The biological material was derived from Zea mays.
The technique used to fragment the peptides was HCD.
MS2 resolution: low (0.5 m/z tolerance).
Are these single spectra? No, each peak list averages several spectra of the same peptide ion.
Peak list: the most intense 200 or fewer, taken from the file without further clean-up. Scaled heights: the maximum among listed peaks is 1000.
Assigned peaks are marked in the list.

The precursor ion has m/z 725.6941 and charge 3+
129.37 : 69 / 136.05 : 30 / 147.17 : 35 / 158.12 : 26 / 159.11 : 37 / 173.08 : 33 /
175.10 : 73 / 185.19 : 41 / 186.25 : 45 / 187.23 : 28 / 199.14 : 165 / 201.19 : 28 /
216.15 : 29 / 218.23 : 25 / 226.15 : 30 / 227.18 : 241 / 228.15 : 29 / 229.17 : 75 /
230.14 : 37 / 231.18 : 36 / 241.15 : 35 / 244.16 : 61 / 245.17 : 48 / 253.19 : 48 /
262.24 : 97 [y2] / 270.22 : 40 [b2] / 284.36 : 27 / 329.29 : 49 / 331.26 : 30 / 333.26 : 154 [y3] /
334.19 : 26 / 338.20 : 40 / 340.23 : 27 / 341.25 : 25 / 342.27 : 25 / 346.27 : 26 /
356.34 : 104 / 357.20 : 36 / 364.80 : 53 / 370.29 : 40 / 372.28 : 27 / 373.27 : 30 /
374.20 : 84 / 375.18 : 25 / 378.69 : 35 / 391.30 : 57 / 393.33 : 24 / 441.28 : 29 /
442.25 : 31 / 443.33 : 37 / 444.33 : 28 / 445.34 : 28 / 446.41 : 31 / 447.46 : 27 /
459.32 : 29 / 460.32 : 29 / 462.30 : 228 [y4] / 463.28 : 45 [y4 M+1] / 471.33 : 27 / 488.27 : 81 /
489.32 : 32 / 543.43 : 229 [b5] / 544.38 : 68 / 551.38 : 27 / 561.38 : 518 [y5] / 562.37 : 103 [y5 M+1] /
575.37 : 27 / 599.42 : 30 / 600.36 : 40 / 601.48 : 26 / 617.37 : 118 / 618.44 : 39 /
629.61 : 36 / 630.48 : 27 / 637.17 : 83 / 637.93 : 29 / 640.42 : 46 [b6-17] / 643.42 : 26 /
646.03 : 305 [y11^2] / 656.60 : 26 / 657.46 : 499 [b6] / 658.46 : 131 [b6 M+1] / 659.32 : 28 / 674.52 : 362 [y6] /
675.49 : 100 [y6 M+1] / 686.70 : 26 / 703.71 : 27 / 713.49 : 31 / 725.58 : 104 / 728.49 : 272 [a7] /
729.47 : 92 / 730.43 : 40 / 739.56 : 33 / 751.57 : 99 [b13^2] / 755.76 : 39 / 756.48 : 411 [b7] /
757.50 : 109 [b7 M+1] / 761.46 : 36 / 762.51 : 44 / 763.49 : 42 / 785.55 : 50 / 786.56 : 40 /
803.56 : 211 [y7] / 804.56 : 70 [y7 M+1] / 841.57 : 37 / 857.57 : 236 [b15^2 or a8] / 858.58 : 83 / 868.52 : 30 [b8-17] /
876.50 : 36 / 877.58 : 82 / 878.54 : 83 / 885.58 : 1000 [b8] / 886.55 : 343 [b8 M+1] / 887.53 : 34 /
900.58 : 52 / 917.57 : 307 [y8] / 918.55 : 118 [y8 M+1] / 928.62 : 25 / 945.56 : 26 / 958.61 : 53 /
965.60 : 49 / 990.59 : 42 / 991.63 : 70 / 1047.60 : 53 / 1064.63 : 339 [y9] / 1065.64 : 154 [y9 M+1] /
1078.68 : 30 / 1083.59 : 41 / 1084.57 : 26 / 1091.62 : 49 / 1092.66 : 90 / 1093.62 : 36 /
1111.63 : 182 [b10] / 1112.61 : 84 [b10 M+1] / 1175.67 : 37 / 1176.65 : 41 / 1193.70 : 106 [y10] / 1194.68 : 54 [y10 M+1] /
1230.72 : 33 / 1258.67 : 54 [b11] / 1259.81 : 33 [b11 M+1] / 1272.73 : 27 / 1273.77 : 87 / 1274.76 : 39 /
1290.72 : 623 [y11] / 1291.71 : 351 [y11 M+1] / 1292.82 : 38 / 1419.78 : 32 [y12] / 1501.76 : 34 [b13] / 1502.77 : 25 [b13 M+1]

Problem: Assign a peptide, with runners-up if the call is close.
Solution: {"IRGTDNVEPEFNEIVEASR": 0.99}

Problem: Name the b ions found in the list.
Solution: b2, b5, b6, b7, b8, b10, b11 and b13.

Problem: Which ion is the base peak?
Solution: Assignment for m/z 885.58: b8, i.e. the first 8 residues (IRGTDNVE), charge 1+.